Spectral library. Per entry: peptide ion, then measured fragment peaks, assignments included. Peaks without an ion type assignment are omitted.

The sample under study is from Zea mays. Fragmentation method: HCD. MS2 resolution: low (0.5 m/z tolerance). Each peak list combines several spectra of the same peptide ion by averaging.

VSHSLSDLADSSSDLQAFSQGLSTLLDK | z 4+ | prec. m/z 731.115
(120.1 999) [F immonium]
(147.0 393) [y1+]
(187.1 405) [b2+]
(262.1 350) [y2+]
(324.2 611) [b3+]
(375.2 461) [y3+]
(488.2 434) [y4+]
(524.3 276) [b5+]
(589.3 340) [y5+]
(659.3 271) [y6-NH3+]
(676.5 412) [y6+]
(692.5 300) [b14-H2O++]
(726.2 700) [b7+]
(839.4 552) [b8+]
(846.4 478) [y8+]
(847.5 315) [y8+ M+1]
(910.4 281) [b9+]
(1061.5 431) [y10+]
Probability: 0.99

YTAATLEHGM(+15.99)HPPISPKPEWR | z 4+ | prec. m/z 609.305
(555.6 165) [y9++]
(604.1 999) [y10++]
(643.4 120) [y16+++ or b18-H2O+++]
(677.1 228) [y17+++]
(700.7 262) [y18+++]
(724.3 446) [y19+++]
(774.7 133) [y13++]
(812.5 278) [y6+]
(813.5 102) [y6+ M+1]
(899.6 231) [y7+]
(900.5 152) [y7+ M+1]
(1012.6 58) [y8+]
(1013.7 32) [y8+ M+1]
(1014.8 62) [y17++]
(1109.7 168) [y9+]
(1110.7 107) [y9+ M+1]
(1206.7 172) [y10+]
(1207.7 100) [y10+ M+1]
Probability: 0.99

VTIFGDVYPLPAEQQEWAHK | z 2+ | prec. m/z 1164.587
(136.0 190) [Y immonium]
(159.2 128) [W immonium]
(183.2 151) [b2-H2O+]
(201.1 151) [b2+]
(296.2 160) [b3-H2O+]
(355.3 146) [y3+]
(433.3 169) [a4+]
(541.4 119) [y4+]
(612.5 196) [y10++]
(615.4 386) [b6-H2O+]
(633.3 130) [b6+]
(670.4 110) [y5+]
(714.5 151) [b7-H2O+]
(1055.6 181) [y8+]
(1223.6 502) [y10+]
(1224.7 199) [y10+ M+1]
(1336.7 132) [y11+]
(1433.8 999) [y12+]
(1434.8 448) [y12+ M+1]
(1596.9 224) [y13+]
(1597.9 128) [y13+ M+1]
Probability: 0.99

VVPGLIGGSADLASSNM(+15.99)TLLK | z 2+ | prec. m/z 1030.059
(147.1 70) [y1+]
(199.1 87) [b2+]
(260.2 60) [y2+]
(268.1 408) [a3+]
(325.1 36) [a4+]
(353.2 214) [b4+]
(354.1 40) [b4+ M+1]
(373.2 46) [y3+]
(438.3 67) [a5+]
(466.2 49) [b5+]
(474.3 51) [y4+]
(579.3 34) [b6+]
(797.4 39) [y16++]
(822.5 40) [y7+]
(882.4 35) [y18++]
(909.4 101) [y8+]
(922.0 97) [y19-H2O++]
(931.1 999) [y19++]
(980.5 104) [y9+]
(1093.5 86) [y10+]
(1208.5 64) [y11+]
(1279.6 51) [y12+]
(1366.7 54) [y13+]
(1423.7 58) [y14+]
(1480.7 203) [y15+]
(1481.6 97) [y15+ M+1]
(1593.9 52) [y16+]
Probability: 0.99